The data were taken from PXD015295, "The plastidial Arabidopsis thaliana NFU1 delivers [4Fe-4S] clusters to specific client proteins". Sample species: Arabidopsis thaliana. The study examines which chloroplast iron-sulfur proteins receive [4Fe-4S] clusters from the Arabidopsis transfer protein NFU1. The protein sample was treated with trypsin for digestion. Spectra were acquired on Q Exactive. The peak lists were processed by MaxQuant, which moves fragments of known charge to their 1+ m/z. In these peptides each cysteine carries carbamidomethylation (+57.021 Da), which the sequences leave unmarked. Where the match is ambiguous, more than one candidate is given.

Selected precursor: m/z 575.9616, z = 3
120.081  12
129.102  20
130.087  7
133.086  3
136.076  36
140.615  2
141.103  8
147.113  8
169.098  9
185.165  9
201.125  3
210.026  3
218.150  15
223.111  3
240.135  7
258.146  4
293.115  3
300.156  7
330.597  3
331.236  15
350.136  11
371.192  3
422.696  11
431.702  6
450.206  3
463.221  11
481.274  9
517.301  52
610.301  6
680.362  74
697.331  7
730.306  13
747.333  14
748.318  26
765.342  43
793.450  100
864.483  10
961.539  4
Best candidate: EKYETNPALYGELAK (confidence 0.99)
Mass error: +0.5 ppm
Bonds covered: 9 of 14
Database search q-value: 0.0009
Annotation:
120.081  12 <none>
129.102  20 <y1-H2O>
130.087  7 <y1-NH3>
133.086  3 <none>
136.076  36 <Y immonium>
140.615  2 <none>
141.103  8 <int PA-CO>
147.113  8 <y1>
169.098  9 <int PA>
185.165  9 <none>
201.125  3 <y2-NH3>
210.026  3 <none>
218.150  15 <y2>
223.111  3 <none>
240.135  7 <b2-H2O>
258.146  4 <b2>
293.115  3 <int YE>
300.156  7 <int GEL>
330.597  3 <none>
331.236  15 <y3>
350.136  11 <int YGE>
371.192  3 <int GELA>
422.696  11 <b7-H2O++>
431.702  6 <b7++>
450.206  3 <none>
463.221  11 <int LYGE>
481.274  9 <y9++>
517.301  52 <y5>
610.301  6 <none>
680.362  74 <y6>
697.331  7 <none>
730.306  13 <none>
747.333  14 <b6-H2O>
748.318  26 <b6-NH3>
765.342  43 <b6>
793.450  100 <y7>
864.483  10 <y8>
961.539  4 <y9>